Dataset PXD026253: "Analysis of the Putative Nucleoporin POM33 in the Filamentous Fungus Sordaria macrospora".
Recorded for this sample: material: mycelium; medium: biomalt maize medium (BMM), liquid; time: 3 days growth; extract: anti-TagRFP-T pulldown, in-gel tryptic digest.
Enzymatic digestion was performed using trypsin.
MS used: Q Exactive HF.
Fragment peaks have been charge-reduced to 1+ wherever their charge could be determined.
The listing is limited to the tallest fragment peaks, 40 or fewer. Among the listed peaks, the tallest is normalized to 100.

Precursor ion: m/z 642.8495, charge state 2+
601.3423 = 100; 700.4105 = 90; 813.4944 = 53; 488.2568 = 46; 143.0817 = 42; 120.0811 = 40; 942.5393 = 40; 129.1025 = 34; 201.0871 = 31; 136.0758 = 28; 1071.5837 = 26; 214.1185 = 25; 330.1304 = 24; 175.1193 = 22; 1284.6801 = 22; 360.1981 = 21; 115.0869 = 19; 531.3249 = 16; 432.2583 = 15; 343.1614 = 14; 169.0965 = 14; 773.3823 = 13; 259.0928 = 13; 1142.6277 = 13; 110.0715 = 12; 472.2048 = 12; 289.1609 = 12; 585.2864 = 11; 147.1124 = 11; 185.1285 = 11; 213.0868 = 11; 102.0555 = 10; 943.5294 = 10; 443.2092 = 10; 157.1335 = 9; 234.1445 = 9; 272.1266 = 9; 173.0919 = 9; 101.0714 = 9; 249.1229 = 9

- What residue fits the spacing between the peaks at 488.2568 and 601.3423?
  A difference of 113.0855 is observed; it matches leucine or isoleucine (L/I), residue mass 113.0841.

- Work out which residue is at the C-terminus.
  The residue is arginine (R).

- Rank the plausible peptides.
  * AAAEELVLQANR, very strong

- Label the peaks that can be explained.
  y1 +R	175.1193
y2 +N	289.1609
y3 +A	360.1981
y4 +Q	488.2568
y5 +L	601.3423
y6 +V	700.4105
y7 +L	813.4944
y8 +E	942.5393
y9 +E	1071.5837
y10 +A	1142.6277
b2 +AA	143.0817
b3 +A	214.1185
b4 +E	343.1614
b5 +E	472.2048
b6 +L	585.2864
a2	115.0869
int(AE-CO)	173.0919
int(AE)	201.0871
int(EE)	259.0928
int(AAE)	272.1266
int(AEE)	330.1304
Imm-Q	101.0714
Imm-E	102.0555

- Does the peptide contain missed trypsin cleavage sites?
  Missed sites: 0.

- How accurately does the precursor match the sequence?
  m/z calculated: 642.8490. Resulting error: +0.8 ppm.

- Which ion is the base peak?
  m/z 601.3423, ion y5, the last 5 residues (LQANR), charge 1+.